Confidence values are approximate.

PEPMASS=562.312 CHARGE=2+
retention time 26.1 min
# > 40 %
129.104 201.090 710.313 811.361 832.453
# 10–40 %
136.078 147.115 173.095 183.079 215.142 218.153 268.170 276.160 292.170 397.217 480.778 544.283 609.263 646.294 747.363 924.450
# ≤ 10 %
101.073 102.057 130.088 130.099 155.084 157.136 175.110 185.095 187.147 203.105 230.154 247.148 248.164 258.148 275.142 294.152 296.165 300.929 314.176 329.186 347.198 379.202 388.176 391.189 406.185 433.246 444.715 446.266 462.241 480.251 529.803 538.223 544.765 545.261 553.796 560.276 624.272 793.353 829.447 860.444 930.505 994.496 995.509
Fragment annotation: y1 +K 147.12 | y2 +A 218.15 | y3 +E 347.20 | y4 +V 446.27 | y8 832.45 | y9²⁺ +K 480.78 | b2 +YK 292.17 | y1-H2O 129.10 | y1-NH3 130.09 | y3-H2O 329.19 | b2-NH3 275.14 | b9-H2O²⁺ 480.25 | precursor-NH3²⁺ 553.80 | imm(E) 102.06 | imm(Y) 136.08
Putative peptide: YKGETVVEAK (0.99)
Intensity explained: 33%; Bond coverage: 6 of 9; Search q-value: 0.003; Protein match: Large ribosomal subunit protein bL32 (rpmF, A0A1D2KPS4); Residues: 49-58; Observed mass: 1122.609 Da; Specificity: one end was not made by the enzyme; Stretches of unproven order: G3-V6

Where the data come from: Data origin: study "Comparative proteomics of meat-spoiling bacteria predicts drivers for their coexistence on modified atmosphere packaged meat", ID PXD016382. The sample: material: bacterial cells; medium: meat simulation medium; time: exponential growth phase. The protease here was trypsin. Tandem mass spectra were obtained on Q Exactive HF-X by means of HCD fragmentation.